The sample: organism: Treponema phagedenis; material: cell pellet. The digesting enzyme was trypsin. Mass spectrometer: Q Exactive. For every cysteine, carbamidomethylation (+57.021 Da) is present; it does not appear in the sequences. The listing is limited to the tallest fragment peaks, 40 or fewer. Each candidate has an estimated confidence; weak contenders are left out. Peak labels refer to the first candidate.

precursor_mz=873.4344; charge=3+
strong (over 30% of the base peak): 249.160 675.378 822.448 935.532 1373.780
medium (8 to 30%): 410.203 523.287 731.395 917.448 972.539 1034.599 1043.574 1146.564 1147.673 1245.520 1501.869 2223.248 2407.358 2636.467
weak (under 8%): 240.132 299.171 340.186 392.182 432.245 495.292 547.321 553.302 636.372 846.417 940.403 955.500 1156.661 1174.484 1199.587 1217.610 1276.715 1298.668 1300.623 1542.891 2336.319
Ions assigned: y4 (432.245) | y7 (731.395) | y8 (846.417) | y12 (1146.564) | y13 (1217.610) | b4 (410.203) | b5 (523.287) | b6 (636.372) | y13-H2O (1199.587) | y14-H2O (1298.668) | a5 (495.292)
Hits:
  (-17.03)-QIGQILTSEGYEVAGTAADGLEGVEK (confidence 0.90)
Mods: cyclisation to pyroglutamate on the N-terminus; Precursor error: +2.1 ppm; Explained intensity: 18%; Bonds covered: 8 of 25; From protein: Chemotaxis protein CheY (cheY, A0A0B7GSC5); Location: 39-64; Observed mass: 2617.281 Da
Apparently also in the isolation window: LYDTEAYTQALHAVITAEKPEIVLFGATTLGR, 4+, precursor 873.72. Ions: b3 (392.182) | y5 (547.321) | y7 (675.378) | y8 (822.448) | y9 (935.532) | y10 (1034.599) | y13 (1373.780) | y14 (1501.869) | y21 (2223.248) | y22 (2336.319) | y23 (2407.358) | y25 (2636.467)